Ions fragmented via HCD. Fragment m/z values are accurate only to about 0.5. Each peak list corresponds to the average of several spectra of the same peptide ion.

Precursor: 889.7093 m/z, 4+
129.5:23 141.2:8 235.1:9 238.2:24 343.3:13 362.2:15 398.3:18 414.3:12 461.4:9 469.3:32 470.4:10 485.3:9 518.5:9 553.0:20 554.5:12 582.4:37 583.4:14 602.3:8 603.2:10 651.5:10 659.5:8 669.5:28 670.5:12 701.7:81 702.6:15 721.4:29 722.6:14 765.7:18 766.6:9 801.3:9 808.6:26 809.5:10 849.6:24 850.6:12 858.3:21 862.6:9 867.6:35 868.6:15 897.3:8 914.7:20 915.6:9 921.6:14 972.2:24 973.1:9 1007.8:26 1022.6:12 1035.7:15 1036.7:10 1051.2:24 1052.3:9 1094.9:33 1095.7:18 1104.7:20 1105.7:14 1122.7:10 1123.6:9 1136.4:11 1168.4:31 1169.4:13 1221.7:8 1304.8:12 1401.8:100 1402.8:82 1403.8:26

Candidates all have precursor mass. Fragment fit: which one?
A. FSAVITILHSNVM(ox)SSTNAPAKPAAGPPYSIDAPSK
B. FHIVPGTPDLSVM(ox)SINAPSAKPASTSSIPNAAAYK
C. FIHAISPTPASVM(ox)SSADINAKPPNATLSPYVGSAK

Option C, FIHAISPTPASVM(ox)SSADINAKPPNATLSPYVGSAK.

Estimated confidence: firm, 99%
Assignments:
* 235.1 = b4^2
* 362.2 = y4
* 398.3 = b3
* 461.4 = y5
* 469.3 = b4
* 470.4 = b4 iso1
* 518.5 = b10^2
* 554.5 = a5
* 582.4 = b5
* 583.4 = b5 iso1
* 651.5 = b6-H2O
* 669.5 = b6
* 670.5 = b6 iso1
* 721.4 = y7
* 722.6 = y7 iso1
* 765.7 = y15^2
* 801.3 = y16^2
* 808.6 = y8
* 809.5 = y8 iso1
* 858.3 = y17^2
* 867.6 = b8
* 868.6 = b8 iso1
* 897.3 = y27^3
* 914.7 = y18^2
* 921.6 = y9
* 972.2 = y19^2
* 1007.8 = y20^2
* 1022.6 = y10
* 1035.7 = b10
* 1036.7 = b10 iso1
* 1051.2 = y21^2
* 1094.9 = y22^2
* 1104.7 = b11-H2O
* 1105.7 = b11-H2O iso1
* 1122.7 = b11
* 1123.6 = b11 iso1
* 1168.4 = y23^2
* 1221.7 = b12
* 1304.8 = y13
* 1401.8 = y14
* 1402.8 = y14 iso1